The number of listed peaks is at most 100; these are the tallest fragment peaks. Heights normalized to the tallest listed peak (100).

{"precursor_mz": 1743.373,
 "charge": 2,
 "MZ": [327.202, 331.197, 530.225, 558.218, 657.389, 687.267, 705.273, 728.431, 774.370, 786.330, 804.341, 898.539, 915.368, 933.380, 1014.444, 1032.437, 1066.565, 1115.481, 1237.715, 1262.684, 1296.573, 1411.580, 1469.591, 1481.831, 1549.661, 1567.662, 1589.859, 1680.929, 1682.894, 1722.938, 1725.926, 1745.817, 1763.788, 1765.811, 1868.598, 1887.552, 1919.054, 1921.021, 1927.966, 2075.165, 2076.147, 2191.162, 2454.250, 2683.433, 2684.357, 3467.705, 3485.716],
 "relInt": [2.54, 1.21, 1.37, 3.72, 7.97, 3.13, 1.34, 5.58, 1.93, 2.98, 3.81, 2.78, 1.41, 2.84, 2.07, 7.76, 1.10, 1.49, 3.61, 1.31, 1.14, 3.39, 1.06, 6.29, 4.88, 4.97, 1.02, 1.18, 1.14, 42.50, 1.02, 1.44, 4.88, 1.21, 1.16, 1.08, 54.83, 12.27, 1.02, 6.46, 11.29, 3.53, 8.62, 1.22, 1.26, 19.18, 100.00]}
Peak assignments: 327.202 is internal-PTK; 331.197 is y3; 558.218 is b5-H2O; 657.389 is y6; 687.267 is b6-H2O; 705.273 is b6; 728.431 is y7; 786.330 is b7-H2O; 804.341 is b7; 898.539 is y9; 915.368 is b8-H2O; 933.380 is b8; 1014.444 is b9-H2O; 1032.437 is b9; 1115.481 is b10-H2O; 1237.715 is y12; 1296.573 is b11; 1411.580 is b12; 1481.831 is y14; 1549.661 is b14-H2O; 1567.662 is b14; 1722.938 is y17; 1745.817 is b16-H2O; 1763.788 is b16; 1919.054 is y19; 2075.165 is y21; 2454.250 is y24; 3485.716 is prec
Putative IDs:
#1 EEGPYEVEVTYDGVPVPGSPFPLEAVAPTKPSK (high)
PTMs: none | Monoisotopic mass: 3484.7290 Da | Source protein: Filamin-A (FLNA, P21333) | Location: 1037-1069 | Stretches of unproven order: E1-E6, T10-Y11, G13-V14, P15-V16, P17-S19, P20-F21, P22-E24, A25-V26, P28-K30, P31-K33

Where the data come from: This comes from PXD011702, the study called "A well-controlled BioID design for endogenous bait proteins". The sample was prepared from Homo sapiens. For digestion, trypsin was used. Acquisition instrument: Q Exactive. Multiply charged fragments may be listed at their singly charged m/z, since the data were charge-deconvoluted.